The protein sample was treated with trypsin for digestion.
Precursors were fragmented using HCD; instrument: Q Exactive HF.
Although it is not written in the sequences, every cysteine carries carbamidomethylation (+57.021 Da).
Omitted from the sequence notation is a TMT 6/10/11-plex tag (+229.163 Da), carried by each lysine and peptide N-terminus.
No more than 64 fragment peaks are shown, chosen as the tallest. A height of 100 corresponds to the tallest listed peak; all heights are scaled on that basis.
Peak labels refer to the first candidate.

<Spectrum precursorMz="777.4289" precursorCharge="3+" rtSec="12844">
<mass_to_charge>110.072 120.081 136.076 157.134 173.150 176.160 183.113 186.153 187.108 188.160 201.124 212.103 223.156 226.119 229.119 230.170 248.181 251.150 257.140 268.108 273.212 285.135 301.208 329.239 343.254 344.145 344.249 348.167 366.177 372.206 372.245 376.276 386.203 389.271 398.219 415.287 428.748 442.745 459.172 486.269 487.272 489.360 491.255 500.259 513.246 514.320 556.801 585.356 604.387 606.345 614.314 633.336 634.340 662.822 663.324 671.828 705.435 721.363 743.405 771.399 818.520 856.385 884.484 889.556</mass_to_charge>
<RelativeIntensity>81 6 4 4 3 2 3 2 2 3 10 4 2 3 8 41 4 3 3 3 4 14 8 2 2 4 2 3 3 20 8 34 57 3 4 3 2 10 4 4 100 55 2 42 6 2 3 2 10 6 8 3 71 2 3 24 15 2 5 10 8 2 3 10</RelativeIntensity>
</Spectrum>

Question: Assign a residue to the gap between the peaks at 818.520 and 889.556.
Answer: The observed gap, 71.036, agrees with the residue mass of alanine (A), 71.037.

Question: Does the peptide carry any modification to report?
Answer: Negative.

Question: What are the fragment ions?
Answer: 376.276 y(1), 489.360 y(2), 604.387 y(3), 705.435 y(4), 818.520 y(5), 889.556 y(6), 301.208 b(1), 372.245 b(2), 487.272 b(3), 634.340 b(4), 771.399 b(5), 386.203 b(5)++, 884.484 b(6), 442.745 b(6)++, 500.259 b(7)++, 556.801 b(8)++, 614.314 b(9)++, 671.828 b(10)++, 721.363 b(11)++, 491.255 b(7)-H2O++, 662.822 b(10)-H2O++, 273.212 a(1), 344.249 a(2), 606.345 a(4), 743.405 a(5), 201.124 internal-ID-CO, 223.156 internal-HI-CO, 229.119 internal-ID, 251.150 internal-HI, 257.140 internal-FH-CO, 285.135 internal-FH, 344.145 internal-DLD, 366.177 internal-HID, 398.219 internal-FHI, 459.172 internal-DLDD, 513.246 internal-DFHI, 110.072 immonium H, 120.081 immonium F, 230.170 whole tag, 663.324 b(10)-H2O++ 13C

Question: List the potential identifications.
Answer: AADFHIDLDDVAITDLK
Match confidence: 0.99